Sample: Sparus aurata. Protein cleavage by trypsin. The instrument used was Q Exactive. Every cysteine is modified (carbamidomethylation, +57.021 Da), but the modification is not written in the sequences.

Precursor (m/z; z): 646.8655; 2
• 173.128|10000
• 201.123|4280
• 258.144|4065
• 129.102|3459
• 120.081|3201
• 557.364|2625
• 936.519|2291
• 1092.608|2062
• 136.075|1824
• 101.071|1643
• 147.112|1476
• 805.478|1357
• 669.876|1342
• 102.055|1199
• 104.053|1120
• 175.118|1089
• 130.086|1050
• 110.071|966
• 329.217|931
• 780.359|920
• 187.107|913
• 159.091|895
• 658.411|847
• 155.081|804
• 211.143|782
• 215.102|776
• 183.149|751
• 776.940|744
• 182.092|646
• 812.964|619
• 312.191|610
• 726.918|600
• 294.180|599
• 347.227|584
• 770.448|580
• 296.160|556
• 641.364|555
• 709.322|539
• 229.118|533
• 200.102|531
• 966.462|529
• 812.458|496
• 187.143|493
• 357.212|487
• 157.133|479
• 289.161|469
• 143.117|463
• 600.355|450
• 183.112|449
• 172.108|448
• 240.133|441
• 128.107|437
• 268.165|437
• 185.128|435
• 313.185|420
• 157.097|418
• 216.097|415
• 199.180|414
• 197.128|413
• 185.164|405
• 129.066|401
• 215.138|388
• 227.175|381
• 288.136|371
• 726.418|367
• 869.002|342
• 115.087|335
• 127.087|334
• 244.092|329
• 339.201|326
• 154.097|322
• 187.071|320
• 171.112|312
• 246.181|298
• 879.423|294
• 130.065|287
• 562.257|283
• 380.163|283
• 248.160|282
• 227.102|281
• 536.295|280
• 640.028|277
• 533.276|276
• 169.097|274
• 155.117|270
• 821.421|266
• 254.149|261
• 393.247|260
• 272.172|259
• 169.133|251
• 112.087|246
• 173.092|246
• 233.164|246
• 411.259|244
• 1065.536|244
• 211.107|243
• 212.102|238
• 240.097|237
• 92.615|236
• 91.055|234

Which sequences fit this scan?
TVGVMFTPLTVK (confident)

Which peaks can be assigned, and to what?
Imm-M (104.053); Imm-F (120.081); y1-H2O (129.102); y1-NH3 (130.086); y1 (147.112); int VG (157.097); a2 (173.128); b2-H2O (183.112); int PL-CO (183.149); int LT-CO (187.143); int LT-H2O (197.128); b2 (201.123); int PL (211.143); int LT (215.138); b3-H2O (240.133); y2 (246.181); b3 (258.144); int GVM (288.136); int TPL-H2O (294.180); int TPL (312.191); y3-H2O (329.217); b4-H2O (339.201); y3 (347.227); b4 (357.212); int MFT (380.163); int PLTV (411.259); y5 (557.364); y6 (658.411); y7 (805.478); y8 (936.519); y10 (1092.608)

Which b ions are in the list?
b2, b3 and b4.

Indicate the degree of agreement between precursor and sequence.
Calculation gives m/z 646.8678, hence an error of -3.5 ppm.

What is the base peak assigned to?
The peak at m/z 173.128 is a2: the first 2 residues (TV), charge 1+, minus CO.

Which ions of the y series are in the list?
y1, y2, y3, y5, y6, y7, y8 and y10.